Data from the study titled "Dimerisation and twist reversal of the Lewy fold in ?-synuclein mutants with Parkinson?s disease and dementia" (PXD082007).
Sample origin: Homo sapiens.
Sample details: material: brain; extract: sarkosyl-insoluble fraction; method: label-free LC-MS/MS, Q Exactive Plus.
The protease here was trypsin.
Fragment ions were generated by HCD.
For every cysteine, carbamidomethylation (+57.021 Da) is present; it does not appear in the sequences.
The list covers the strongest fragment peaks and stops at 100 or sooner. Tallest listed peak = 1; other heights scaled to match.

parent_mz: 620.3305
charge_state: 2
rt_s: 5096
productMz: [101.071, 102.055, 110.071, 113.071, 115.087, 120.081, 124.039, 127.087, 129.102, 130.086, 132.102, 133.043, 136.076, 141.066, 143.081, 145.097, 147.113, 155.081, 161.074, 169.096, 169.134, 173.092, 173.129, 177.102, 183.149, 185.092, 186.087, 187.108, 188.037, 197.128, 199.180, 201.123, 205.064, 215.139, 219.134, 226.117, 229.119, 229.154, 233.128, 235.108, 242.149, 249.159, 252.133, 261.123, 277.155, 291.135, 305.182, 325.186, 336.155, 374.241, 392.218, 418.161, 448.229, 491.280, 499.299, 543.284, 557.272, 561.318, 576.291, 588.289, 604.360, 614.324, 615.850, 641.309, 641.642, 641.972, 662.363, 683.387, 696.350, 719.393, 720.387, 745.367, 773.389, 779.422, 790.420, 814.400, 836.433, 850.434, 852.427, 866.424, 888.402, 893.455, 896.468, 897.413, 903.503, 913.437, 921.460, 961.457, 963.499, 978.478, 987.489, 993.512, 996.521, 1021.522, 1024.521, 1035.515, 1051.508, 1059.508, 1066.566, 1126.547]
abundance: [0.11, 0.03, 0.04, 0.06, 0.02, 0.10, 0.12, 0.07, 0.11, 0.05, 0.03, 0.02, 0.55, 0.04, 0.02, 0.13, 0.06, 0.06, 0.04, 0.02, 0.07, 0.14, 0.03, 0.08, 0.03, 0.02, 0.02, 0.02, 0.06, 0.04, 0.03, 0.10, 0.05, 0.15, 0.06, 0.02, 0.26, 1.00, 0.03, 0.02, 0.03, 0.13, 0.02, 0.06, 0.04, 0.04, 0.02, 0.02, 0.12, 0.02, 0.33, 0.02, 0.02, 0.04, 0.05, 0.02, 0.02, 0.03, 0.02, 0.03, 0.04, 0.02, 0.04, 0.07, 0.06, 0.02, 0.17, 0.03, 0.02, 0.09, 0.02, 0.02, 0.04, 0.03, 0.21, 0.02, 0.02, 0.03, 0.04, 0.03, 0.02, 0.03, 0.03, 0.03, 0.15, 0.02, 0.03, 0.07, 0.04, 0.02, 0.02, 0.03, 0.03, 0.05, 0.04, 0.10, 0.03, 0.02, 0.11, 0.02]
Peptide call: IYQRAFGGQSL
Posterior probability: 80%
Also possible: anything else, probability 20%
Observed mass: 1238.646 Da
Assigned peaks: y1 (132.10); y2 (219.13); y9 (963.50); y10 (1126.55); b2 (277.16); b4 (561.32); b6 (779.42); b7 (836.43); b8 (893.46); b9 (1021.52); y2-H2O (201.12); a2 (249.16); Q immonium (101.07); F immonium (120.08); Y immonium (136.08)